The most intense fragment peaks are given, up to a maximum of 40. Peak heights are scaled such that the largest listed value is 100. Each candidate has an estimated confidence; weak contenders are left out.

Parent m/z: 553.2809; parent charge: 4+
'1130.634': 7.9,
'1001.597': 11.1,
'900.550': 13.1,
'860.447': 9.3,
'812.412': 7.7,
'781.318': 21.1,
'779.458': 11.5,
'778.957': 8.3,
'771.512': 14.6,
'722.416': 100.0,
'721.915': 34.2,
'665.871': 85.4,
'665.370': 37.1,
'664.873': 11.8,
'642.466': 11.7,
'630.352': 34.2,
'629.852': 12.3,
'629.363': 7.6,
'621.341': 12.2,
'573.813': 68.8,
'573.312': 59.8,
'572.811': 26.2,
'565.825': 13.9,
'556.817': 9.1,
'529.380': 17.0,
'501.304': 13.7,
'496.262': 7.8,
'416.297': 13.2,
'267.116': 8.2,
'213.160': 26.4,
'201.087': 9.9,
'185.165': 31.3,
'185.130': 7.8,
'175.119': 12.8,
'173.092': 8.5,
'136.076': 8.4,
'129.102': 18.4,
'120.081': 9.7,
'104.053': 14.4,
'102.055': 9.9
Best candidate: MYKDDQVAEETEEIILKR
Confidence: 0.99
PTMs: none | Chemical formula: C95H156N24O34S | Theoretical neutral mass: 2209.0936 Da | Share of listed intensity explained: 39% | Backbone bonds with an ion: 11 of 17 | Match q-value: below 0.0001 | From protein: HlyD family efflux transporter periplasmic adaptor subunit (Amuc_0694, B2UPZ6) | Taxon: Akkermansia muciniphila | Precursor neutral mass: 2209.094 Da
Fragment annotation: 102.06 imm E, 104.05 imm M, 136.08 imm Y, 175.12 y1, 267.12 a2, 416.30 y3, 501.30 y8++, 529.38 y4, 556.82 y9-H2O++, 565.83 y9++, 621.34 y10-H2O++, 630.35 y10++, 642.47 y5, 665.87 y11++, 771.51 y6, 781.32 b6, 900.55 y7, 1001.60 y8, 1130.63 y9

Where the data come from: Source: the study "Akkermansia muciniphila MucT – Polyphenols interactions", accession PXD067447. The origin of the sample is Akkermansia muciniphila ATCC BAA-835. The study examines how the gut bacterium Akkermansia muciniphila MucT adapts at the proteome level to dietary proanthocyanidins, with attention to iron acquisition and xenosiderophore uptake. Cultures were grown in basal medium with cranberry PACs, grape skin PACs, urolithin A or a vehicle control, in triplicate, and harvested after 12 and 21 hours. The sample: strain: MucT (ATCC BAA-835); material: cells; medium: basal medium; treatment: vehicle control; time: 12 h. Enzyme used for proteolysis: trypsin. Fragmentation: HCD; instrument: Orbitrap Exploris 480.